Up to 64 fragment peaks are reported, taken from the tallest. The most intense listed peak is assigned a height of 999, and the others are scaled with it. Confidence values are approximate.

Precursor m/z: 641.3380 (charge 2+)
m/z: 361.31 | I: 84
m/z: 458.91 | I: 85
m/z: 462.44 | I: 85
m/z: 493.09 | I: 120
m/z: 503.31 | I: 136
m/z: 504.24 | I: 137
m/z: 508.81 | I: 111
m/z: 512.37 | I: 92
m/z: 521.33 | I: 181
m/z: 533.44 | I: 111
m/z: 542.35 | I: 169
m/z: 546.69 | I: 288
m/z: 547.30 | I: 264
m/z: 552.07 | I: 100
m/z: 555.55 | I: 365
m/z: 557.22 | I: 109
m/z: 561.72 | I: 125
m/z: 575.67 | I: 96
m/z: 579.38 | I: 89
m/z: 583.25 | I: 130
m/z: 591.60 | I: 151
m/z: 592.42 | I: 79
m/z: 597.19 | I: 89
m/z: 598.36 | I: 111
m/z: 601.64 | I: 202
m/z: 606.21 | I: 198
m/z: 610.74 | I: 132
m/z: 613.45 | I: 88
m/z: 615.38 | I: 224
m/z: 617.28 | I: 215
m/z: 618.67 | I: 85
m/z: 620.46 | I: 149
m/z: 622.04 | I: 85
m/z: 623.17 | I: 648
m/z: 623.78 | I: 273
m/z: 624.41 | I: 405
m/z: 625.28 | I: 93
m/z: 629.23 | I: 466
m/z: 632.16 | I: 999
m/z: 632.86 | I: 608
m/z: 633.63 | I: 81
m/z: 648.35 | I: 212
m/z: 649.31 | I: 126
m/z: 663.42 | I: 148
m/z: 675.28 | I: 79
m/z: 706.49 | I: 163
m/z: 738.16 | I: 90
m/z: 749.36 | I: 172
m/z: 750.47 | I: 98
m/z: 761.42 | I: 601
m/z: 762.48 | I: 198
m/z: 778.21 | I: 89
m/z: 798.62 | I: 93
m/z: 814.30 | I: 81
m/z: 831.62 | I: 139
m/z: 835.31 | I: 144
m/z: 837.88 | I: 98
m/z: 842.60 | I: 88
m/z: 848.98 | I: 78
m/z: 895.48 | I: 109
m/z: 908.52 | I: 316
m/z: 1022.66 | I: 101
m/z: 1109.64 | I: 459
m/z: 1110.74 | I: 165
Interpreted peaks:
361.31 → y3 +TLK
462.44 → y4 +T
533.44 → y5 +A
648.35 → y6 +D
761.42 → y7 +I
908.52 → y8 +F
1109.64 → y10 +SN
555.55 → y10(2+)
521.33 → b5
749.36 → b7 +ID
504.24 → b5-NH3
617.28 → b6-NH3
632.16 → p-H2O(2+)
750.47 → b7 M+1
762.48 → y7 M+1
1110.74 → y10 M+1
Best candidate: TASNFIDATTLK
Confidence: 0.99
PTMs: none | Calculated mass: 1280.6612 Da | Error: +0.2 ppm | Share of listed intensity explained: 36% | Backbone bonds with an ion: 7 of 11 | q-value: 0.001 | Neutral mass: 1280.661 Da

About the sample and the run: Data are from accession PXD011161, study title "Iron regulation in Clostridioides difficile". The origin of the sample is Clostridioides difficile 050-P50-2011. Sample details: material: cells (cytoplasmic proteome); genotype: wild type; treatment: low iron; dose: 0.2 µM iron; time: exponential growth phase; medium: Clostridium difficile minimal medium (CDMM). Proteins were digested with trypsin. The mass spectrometer used was LTQ Orbitrap Elite, with CID as the fragmentation method. The fragment scans are low resolution (about ±0.5 m/z).